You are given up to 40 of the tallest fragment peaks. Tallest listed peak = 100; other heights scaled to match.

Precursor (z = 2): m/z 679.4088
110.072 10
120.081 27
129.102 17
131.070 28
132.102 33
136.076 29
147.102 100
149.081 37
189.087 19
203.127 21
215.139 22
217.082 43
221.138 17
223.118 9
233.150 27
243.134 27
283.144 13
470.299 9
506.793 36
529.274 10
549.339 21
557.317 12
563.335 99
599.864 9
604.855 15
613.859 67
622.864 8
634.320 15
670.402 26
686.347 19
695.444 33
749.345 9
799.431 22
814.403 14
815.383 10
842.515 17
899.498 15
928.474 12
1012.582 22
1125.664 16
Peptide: KERDLKEILTL (confident)
Modified residues: none
Molecular formula: C60H108N16O19
Precursor mass error: +4.0 ppm
Intensity explained: 39%
Cleavages seen: 5 of 10
Measured neutral mass: 1356.803 Da
Order not fixed by the main ion series: K1-D4, L5-E7
Ion assignments:
132.10: y1
215.14: y2-18
233.15: y2
506.79: b8^2+
529.27: b4
563.34: b9^2+
604.86: b10-18^2+
613.86: b10^2+
670.40: p-18^2+
899.50: b7
1012.58: b8
1125.66: b9

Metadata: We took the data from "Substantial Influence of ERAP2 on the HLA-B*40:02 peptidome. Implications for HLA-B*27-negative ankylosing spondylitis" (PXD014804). Species of origin: Homo sapiens. The sample: strain: HMy2.C1R transfected with HLA-B*40:02; material: B lymphoblastoid cells; extract: HLA class I-bound peptides (W6/32 immunoaffinity, acid elution). The peptides went into the measurement without being digested by a protease. Acquisition: HCD on Q Exactive.